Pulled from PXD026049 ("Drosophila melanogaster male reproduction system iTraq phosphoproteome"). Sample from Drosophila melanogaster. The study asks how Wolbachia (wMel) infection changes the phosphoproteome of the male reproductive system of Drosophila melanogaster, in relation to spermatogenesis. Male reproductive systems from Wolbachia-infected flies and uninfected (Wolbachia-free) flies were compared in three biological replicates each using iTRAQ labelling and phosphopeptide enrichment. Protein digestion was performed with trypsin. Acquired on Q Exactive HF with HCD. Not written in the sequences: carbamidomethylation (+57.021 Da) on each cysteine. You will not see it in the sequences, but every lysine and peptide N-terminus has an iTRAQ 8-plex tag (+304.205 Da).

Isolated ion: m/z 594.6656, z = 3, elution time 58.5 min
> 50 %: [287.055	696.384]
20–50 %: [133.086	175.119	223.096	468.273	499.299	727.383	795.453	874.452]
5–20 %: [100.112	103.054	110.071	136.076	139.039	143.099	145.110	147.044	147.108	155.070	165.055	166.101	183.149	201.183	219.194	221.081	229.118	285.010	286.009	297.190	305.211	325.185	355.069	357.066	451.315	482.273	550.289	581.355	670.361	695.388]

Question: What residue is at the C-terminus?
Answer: It is arginine (R).

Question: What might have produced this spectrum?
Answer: YLDVLFGGNPGGLR (99%)

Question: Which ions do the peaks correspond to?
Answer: Imm-Y at 136.076 | y1 at 175.119 | internal LD at 229.118 | intact tag at 305.211 | internal PGGL at 325.185 | b1 at 468.273 | y5-NH3 at 482.273 | y5 at 499.299 | b2 at 581.355 | y7 at 670.361 | b3 at 696.384 | y8 at 727.383 | b4 at 795.453 | y9 at 874.452

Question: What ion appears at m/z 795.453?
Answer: The peak at m/z 795.453 is assigned to b4, which represents the first 4 residues (YLDV), charge 1+.

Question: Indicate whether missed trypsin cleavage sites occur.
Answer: None present.

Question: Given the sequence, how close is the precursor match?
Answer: The theoretical m/z is 594.6666, which gives an error of -1.6 ppm.